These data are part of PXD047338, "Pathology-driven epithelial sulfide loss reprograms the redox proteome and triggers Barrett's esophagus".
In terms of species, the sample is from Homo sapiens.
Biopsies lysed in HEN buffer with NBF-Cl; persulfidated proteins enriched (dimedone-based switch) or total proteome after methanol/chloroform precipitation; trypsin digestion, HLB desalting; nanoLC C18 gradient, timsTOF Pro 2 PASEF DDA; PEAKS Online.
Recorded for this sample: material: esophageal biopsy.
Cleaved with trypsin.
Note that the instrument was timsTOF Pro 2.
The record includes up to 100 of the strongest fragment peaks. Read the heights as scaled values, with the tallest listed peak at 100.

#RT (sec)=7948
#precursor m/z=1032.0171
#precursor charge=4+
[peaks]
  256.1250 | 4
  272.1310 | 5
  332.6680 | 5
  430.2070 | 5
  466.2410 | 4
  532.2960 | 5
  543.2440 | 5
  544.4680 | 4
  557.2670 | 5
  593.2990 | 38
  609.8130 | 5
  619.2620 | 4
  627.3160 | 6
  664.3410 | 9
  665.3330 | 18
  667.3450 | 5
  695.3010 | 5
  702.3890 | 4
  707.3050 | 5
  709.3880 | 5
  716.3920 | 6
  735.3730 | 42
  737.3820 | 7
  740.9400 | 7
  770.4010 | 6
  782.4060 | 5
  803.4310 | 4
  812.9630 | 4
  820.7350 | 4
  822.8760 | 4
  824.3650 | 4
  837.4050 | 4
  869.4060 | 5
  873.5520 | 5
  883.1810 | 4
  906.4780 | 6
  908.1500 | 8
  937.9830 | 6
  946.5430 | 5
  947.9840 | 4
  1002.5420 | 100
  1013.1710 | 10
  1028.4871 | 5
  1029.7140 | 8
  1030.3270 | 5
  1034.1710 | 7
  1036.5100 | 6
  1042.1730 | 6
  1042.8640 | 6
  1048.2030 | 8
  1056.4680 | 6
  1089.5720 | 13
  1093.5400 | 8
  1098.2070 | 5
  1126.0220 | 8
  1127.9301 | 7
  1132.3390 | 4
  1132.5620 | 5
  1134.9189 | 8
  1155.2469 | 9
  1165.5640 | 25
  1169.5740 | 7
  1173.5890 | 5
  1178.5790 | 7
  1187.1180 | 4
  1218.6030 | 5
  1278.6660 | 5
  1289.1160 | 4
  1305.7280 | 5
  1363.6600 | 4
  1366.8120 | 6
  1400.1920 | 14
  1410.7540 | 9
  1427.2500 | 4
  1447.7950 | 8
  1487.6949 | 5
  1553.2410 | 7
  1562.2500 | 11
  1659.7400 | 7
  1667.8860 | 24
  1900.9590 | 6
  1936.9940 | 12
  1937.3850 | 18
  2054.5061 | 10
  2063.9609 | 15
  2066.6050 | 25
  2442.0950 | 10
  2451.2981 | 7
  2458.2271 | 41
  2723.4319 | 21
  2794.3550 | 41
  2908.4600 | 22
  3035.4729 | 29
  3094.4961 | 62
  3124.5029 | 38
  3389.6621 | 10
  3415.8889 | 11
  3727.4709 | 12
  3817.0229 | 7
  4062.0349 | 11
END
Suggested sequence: unassigned
Precursor neutral mass: 4124.039 Da